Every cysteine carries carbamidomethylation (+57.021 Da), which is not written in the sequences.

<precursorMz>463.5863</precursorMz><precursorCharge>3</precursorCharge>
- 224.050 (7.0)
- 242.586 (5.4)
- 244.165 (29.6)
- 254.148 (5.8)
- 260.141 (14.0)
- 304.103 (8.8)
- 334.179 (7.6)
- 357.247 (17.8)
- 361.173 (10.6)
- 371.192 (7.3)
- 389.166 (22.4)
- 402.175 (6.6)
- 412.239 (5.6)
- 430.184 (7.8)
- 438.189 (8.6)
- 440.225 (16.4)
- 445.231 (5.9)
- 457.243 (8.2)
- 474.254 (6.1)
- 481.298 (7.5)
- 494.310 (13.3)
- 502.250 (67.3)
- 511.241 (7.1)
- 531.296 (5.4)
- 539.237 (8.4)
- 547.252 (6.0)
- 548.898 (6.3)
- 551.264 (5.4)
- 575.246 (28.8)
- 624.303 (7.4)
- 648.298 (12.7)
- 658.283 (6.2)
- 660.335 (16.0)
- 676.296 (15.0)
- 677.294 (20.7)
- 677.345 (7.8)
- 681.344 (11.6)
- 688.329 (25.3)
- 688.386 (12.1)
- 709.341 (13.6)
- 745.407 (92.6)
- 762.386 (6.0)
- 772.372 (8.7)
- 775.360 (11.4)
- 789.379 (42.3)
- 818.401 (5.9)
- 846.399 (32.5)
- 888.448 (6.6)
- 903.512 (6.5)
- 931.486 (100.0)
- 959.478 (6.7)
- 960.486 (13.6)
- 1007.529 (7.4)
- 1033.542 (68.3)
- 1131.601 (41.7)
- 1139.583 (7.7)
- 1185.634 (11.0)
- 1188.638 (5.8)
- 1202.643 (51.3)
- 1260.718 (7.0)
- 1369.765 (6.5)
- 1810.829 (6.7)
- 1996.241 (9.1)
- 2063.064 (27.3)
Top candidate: SVAVTWGGHHIPK
Conf.: high, 99%
Could also be: none in contention
Chemical formula: C64H97N19O16 | Theoretical neutral mass: 1387.7361 Da | Precursor error: +0.7 ppm | Intensity explained: 37% | Cleavages seen: 8 of 12 | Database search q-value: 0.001 | Protein's organism: Mus musculus | Termini: one end was not made by the enzyme | Order not fixed by the main ion series: S1-V2, V4-T5, G8-H9, P12-K13
Peak identities: 244.17 [y2], 357.25 [y3], 389.17 [int. GGHH], 402.18 [int. TWGG], 438.19 [int. WGGH], 445.23 [int. GHHI], 494.31 [y4], 688.39 [y6], 745.41 [y7], 931.49 [y8], 1131.60 [y10], 1202.64 [y11]

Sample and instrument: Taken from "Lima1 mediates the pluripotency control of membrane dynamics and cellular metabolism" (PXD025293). Taxonomy: Mus musculus. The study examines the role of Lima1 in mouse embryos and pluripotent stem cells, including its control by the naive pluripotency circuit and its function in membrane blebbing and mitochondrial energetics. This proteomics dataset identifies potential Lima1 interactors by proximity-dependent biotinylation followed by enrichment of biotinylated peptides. Conditions of this sample: treatment: proximity-dependent biotinylation of Lima1 interactors; extract: anti-biotin antibody enrichment of biotinylated peptides. Digestion of the proteins employed trypsin. The mass spectrometer was timsTOF Pro. Fragments with a clear isotope pattern were recalculated as singly charged ions.